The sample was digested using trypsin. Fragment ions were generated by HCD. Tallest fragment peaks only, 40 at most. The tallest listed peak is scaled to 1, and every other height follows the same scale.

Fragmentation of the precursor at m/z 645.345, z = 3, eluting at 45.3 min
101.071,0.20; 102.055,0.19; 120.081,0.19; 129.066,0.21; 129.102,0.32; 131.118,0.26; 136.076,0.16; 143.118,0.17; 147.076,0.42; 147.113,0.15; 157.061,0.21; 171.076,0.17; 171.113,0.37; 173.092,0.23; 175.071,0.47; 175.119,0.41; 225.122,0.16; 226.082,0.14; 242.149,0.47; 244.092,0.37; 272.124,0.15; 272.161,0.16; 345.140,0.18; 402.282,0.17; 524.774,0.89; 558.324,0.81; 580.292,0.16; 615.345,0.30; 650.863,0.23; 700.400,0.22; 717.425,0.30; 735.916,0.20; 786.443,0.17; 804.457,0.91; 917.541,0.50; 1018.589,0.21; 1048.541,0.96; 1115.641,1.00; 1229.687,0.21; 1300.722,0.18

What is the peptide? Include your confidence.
{"SSSTTAVANPTLSSLDVKR": 0.99}

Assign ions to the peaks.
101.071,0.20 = ?; 102.055,0.19 = ?; 120.081,0.19 = ?; 129.066,0.21 = ?; 129.102,0.32 = ?; 131.118,0.26 = ?; 136.076,0.16 = ?; 143.118,0.17 = int AV-CO; 147.076,0.42 = a2; 147.113,0.15 = ?; 157.061,0.21 = b2-H2O; 171.076,0.17 = ?; 171.113,0.37 = int AV; 173.092,0.23 = int TA; 175.071,0.47 = b2; 175.119,0.41 = y1; 225.122,0.16 = ?; 226.082,0.14 = ?; 242.149,0.47 = int AVA; 244.092,0.37 = b3-H2O; 272.124,0.15 = ?; 272.161,0.16 = int TAV; 345.140,0.18 = b4-H2O; 402.282,0.17 = y3; 524.774,0.89 = ?; 558.324,0.81 = y10++; 580.292,0.16 = ?; 615.345,0.30 = y11++; 650.863,0.23 = y12++; 700.400,0.22 = y13++; 717.425,0.30 = y6; 735.916,0.20 = y14++; 786.443,0.17 = y15++; 804.457,0.91 = y7; 917.541,0.50 = y8; 1018.589,0.21 = y9; 1048.541,0.96 = ?; 1115.641,1.00 = y10; 1229.687,0.21 = y11; 1300.722,0.18 = y12

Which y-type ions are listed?
y1, y3, y6, y7, y8, y9, y10, y11, y12, y13, y14 and y15.

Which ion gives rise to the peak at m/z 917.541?
m/z 917.541 is assigned as y8, that is, the last 8 residues (LSSLDVKR), charge 1+.